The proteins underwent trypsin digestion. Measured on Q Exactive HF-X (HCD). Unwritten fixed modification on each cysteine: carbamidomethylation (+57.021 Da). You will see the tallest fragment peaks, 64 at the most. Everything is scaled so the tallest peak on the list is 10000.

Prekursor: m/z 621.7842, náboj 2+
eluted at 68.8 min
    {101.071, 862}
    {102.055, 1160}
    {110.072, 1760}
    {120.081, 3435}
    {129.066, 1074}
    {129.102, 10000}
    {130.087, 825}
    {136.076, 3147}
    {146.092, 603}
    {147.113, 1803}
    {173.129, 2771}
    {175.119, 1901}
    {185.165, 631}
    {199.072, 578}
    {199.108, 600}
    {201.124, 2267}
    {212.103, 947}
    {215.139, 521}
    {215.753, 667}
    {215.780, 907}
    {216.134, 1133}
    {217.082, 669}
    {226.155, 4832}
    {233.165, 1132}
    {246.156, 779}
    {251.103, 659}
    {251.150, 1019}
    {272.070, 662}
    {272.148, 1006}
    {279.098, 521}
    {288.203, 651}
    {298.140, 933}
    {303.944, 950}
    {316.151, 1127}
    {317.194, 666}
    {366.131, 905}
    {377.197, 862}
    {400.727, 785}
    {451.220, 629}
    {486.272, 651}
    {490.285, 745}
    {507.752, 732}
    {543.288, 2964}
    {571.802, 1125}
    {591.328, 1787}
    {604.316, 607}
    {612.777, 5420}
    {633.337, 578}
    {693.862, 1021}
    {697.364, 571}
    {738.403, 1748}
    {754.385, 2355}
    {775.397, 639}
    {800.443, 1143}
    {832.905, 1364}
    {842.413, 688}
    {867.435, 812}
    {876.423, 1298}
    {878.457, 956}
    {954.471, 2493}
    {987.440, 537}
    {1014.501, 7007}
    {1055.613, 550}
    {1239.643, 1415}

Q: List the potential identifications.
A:
* QCSEFTLMAR - 99%

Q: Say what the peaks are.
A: a1 (101.071); E immonium (102.055); F immonium (120.081); y1 (175.119); y2 (246.156); b2-NH3 (272.070); y3 (377.197); y4 (490.285); y5 (591.328); precursor-H2O^2 (612.777); y6 (738.403); y7 (867.435); y8 (954.471)
Probable co-eluting peptide: LSDYFPKPYPNPEAAR [z=3] - b2 (201.124); b3 (316.151); y3 (317.194); y5 (543.288); y7 (754.385); y9 (1014.501); y11 (1239.643)